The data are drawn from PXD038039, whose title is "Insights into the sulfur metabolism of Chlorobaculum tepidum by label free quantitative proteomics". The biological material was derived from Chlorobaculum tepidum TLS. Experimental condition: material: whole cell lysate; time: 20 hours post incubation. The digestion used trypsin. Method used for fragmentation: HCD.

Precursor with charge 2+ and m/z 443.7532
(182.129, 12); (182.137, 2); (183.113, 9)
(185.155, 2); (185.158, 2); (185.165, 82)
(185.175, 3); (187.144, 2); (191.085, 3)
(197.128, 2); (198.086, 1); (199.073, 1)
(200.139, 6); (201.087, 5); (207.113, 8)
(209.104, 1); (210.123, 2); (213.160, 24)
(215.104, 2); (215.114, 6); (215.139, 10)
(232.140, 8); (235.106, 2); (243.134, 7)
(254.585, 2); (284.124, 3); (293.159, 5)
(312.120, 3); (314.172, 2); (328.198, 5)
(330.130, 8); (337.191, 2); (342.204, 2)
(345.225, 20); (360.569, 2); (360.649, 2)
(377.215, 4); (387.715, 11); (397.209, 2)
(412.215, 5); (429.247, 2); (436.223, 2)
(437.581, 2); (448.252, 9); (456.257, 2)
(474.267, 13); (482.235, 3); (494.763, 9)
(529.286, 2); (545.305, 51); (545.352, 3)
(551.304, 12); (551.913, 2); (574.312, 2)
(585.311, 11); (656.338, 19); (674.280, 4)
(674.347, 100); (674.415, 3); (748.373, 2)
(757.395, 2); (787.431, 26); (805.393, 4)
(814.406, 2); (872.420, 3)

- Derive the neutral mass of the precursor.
  The value is 885.492 Da, the product of (m/z − 1.00728) and 2.

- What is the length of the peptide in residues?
  Residue count: 8.

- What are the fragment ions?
  232.14: y2 +GR
345.23: y3 +I
474.27: y4 +E
545.31: y5 +A
674.35: y6 +E
787.43: y7 +L
213.16: b2 +VL
342.20: b3 +E
215.11: y2-NH3
328.20: y3-NH3
456.26: y4-H2O
656.34: y6-H2O
185.17: a2
201.09: int EA
215.14: int LE-CO
243.13: int LE
312.12: int EAE-H2O
314.17: int LEA
330.13: int EAE

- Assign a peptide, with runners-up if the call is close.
    VLEAEIGR - 0.99
Probable co-eluting peptide: MSFGTGYHATTR (3+), giving y3 377.22, y4 448.25, y5 585.31, y6 748.37, y7 805.39